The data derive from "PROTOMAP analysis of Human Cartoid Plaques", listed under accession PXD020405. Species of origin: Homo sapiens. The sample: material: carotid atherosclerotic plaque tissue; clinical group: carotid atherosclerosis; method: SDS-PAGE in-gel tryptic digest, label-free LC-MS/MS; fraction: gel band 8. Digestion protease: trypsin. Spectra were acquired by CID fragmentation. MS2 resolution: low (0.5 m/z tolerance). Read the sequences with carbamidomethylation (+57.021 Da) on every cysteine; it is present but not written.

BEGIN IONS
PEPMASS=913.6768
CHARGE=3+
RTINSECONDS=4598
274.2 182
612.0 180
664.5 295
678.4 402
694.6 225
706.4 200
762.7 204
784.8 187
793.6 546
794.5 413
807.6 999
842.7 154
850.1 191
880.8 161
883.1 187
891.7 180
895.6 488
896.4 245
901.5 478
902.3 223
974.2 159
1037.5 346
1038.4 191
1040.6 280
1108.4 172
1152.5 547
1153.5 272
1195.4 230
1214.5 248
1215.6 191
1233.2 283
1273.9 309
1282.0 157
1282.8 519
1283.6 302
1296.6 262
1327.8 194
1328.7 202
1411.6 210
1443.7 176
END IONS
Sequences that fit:
1. H(+15.99)LVCNGDQDCLDGSDEDDCEDVR (outside chance)
Neutral mass: 2738.009 Da
Identified fragments:
y2	274.2
y5	678.4
y6	793.6
y8	1037.5
y9	1152.5
y11	1296.6
y12	1411.6
y12++	706.4
b11	1328.7
b12	1443.7
b17++	974.2
b22++	1282.8
y14++ or b15-H2O++	842.7
y8 isotope	1038.4
y9 isotope	1153.5